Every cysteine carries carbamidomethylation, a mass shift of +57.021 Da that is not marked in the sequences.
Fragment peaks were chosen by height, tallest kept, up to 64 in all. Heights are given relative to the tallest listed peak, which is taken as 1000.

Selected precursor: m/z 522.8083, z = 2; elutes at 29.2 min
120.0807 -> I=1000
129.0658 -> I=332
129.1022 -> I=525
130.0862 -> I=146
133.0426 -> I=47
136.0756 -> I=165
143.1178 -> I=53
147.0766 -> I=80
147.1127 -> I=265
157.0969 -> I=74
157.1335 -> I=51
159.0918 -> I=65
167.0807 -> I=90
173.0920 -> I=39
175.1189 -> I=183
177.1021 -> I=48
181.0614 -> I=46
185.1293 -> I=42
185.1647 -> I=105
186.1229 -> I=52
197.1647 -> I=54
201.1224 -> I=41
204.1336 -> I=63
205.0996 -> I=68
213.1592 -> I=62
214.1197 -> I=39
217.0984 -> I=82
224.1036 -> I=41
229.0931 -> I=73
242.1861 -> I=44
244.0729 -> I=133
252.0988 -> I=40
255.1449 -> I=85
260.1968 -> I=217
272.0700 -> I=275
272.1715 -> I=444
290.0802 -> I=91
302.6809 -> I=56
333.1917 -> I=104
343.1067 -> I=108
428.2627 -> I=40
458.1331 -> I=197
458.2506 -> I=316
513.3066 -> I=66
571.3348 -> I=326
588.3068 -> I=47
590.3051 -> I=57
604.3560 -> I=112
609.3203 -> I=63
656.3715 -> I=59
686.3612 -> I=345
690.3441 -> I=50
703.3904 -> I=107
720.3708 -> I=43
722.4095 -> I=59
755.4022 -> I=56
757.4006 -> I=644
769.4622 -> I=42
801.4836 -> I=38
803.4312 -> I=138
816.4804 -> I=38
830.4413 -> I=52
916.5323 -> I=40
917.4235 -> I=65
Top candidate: KILIEDWK
Reliability: 90%
Lower-ranked matches: n/a
Mods: none
Elemental formula: C50H81N11O13
Precursor mass error: +0.5 ppm
Neutral mass: 1043.602 Da
Residues the ladder does not order: K1-I2, I4-D6
Peak annotations:
y1-H2O+ 129.10
y1-NH3+ 130.09
y1+ 147.11
imm(W) 159.09
b2+ 242.19
y2+ 333.19
y5+ 690.34
y6+ 803.43

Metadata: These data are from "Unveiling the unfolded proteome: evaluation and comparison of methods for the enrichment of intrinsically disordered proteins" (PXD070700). This sample is of Homo sapiens origin. Recorded for this sample: strain: MDA-MB-231; material: cells; health: breast adenocarcinoma; medium: DMEM with 10% fetal bovine serum. Digestion of the proteins employed trypsin. The measurements used Orbitrap Exploris 240 as the mass spectrometer and HCD for fragmentation.